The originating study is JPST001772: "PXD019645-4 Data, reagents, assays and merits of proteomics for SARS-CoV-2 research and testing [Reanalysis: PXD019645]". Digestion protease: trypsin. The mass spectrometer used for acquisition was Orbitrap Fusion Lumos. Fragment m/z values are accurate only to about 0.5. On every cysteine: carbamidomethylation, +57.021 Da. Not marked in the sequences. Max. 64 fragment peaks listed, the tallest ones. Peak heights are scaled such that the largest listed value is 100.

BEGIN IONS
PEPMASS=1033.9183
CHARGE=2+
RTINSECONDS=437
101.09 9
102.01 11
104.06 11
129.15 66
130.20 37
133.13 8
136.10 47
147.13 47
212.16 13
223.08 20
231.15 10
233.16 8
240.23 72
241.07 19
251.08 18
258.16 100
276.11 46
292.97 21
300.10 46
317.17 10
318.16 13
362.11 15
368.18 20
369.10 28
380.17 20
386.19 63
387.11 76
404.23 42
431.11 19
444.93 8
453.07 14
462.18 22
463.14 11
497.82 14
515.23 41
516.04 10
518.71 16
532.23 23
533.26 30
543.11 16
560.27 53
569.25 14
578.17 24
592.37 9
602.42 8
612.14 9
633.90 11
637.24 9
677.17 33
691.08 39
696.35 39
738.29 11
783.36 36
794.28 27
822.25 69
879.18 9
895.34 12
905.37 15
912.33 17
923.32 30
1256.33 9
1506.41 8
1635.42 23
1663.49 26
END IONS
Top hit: CRNEMMTMTESYEQEK 99%
Molecular formula: C81H131N23O32S4
Error: +0.3 ppm
Explained intensity: 60%
Backbone bonds with an ion: 13 of 15
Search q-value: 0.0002
Precursor neutral mass: 2065.822 Da
Order not fixed by the main ion series: C1-R2, M8-T9
Peak annotations: 104.06 immonium M; 129.15 y1-H2O; 133.13 a1; 136.10 immonium Y; 147.13 y1; 258.16 y2-H2O; 276.11 y2; 300.10 b2-NH3; 317.17 b2; 386.19 y3-H2O; 404.23 y3; 431.11 b3; 515.23 y4-H2O; 516.04 y4-H2O iso1; 532.23 a4; 533.26 y4; 543.11 b4-NH3; 560.27 b4; 691.08 b5; 696.35 y5; 783.36 y6; 794.28 a6; 822.25 b6; 895.34 a7 or y7-NH3; 905.37 b7-H2O; 912.33 y7; 923.32 b7; 1663.49 b13